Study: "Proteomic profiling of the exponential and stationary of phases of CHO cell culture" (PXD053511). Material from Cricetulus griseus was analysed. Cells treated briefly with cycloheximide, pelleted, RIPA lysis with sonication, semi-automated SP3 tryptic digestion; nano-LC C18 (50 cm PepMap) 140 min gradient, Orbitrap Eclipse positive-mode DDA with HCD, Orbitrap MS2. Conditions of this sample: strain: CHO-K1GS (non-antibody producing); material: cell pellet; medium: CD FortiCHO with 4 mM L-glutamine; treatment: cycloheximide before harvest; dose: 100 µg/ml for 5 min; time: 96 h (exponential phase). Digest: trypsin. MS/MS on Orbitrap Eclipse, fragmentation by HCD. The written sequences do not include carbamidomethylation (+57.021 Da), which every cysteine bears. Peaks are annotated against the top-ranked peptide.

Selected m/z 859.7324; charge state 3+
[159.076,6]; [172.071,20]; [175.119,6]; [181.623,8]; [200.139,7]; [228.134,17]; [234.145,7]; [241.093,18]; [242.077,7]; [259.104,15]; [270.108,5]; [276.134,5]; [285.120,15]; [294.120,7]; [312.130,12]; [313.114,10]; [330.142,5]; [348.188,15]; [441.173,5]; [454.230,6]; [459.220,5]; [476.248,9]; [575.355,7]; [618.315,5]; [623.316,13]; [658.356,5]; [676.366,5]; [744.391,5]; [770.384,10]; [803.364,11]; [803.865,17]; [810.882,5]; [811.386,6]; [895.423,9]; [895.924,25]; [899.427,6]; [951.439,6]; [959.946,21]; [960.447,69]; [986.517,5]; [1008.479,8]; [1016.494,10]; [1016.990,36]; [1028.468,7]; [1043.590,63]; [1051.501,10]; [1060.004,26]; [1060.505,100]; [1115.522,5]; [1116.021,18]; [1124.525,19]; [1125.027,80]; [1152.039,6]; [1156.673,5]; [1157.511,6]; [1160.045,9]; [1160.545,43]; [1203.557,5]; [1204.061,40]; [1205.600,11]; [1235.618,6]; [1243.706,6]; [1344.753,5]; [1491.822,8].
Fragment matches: 172.07 b2, 234.15 y2, 241.09 b3-H2O, 242.08 b3-NH3, 259.10 b3, 312.13 b4-H2O, 313.11 b4-NH3, 330.14 b4, 348.19 y3, 441.17 b5-H2O, 459.22 y4-NH3, 476.25 y4, 623.32 y5, 770.38 y6, 803.36 y12++, 803.87 y12++ M+1, 895.42 y14++, 899.43 y7, 951.44 y15-NH3++, 959.95 y15++, 1016.49 y16++, 1028.47 y8, 1060.00 y17++, 1116.02 y18-NH3++, 1124.53 y18++, 1157.51 y9, 1160.05 y19++, 1203.56 y20++
Rank 1: GNSAESIEAIREYEEEFFQNSK (prob. 0.99)
Chemical formula: C111H165N29O42 | Monoisotopic mass: 2576.1667 Da | Precursor mass error: +3.4 ppm | Matched intensity: 33% | Bond coverage: 16 of 21 | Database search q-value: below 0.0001 | Protein: Dynamin-like GTPase OPA1, mitochondrial (Opa1, A0A9J7FY79) | Location: 637-658 | Taxon: Cricetulus griseus | Precursor neutral mass: 2576.175 Da